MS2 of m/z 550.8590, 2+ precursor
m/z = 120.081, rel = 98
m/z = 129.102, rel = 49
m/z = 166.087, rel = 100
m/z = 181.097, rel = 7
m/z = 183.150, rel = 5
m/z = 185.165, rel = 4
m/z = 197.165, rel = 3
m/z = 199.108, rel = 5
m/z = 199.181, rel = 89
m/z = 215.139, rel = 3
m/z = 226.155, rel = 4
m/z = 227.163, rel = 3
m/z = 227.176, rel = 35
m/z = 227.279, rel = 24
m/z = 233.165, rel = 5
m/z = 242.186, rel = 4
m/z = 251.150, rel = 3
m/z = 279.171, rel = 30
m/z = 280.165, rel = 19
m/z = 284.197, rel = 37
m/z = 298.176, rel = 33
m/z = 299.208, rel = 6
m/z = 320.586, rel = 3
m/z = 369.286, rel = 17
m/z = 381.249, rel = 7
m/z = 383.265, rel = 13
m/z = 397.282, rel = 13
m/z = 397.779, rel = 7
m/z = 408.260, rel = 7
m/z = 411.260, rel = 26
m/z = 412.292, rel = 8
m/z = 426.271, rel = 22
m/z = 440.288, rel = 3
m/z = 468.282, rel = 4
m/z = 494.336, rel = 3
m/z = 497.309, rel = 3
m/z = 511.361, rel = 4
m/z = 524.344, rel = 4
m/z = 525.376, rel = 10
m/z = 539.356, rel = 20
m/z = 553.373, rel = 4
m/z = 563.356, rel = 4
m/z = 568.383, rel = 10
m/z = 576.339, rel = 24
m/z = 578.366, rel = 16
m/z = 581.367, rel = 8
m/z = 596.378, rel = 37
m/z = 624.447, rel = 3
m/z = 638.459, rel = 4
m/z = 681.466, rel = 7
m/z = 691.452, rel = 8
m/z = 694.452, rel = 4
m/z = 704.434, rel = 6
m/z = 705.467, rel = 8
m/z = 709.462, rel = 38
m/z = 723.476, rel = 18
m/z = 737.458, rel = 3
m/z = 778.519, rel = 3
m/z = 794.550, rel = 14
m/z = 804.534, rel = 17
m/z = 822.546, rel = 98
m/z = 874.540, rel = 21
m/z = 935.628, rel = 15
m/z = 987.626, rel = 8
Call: ILGLKPTVIF
Match probability: 99%
Could also be: none
Calculated mass: 1099.7005 Da
Cleavages seen: 8 of 9
Peptide ends: one end was not made by the enzyme
Order not shown by the fragments: P6-T7
Interpreted peaks: 120.081 is imm(F), 166.087 is y1, 181.097 is internal PT-18, 199.108 is internal PT, 199.181 is a2, 226.155 is internal KP, 227.176 is b2, 242.186 is internal LK, 279.171 is y2, 280.165 is internal PTV-18, 284.197 is b3, 298.176 is internal PTV, 299.208 is internal GLK, 369.286 is a4, 397.282 is b4, 411.260 is internal PTVI, 412.292 is internal LGLK, 426.271 is internal KPTV, 440.288 is internal LKPT, 525.376 is b5, 576.339 is y5, 704.434 is y6, 705.467 is b7-18, 723.476 is b7, 794.550 is a8, 804.534 is b8-18, 822.546 is b8, 874.540 is y8, 935.628 is b9, 987.626 is y9

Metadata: Enzyme used for proteolysis: trypsin. MS2 fragmentation method: HCD.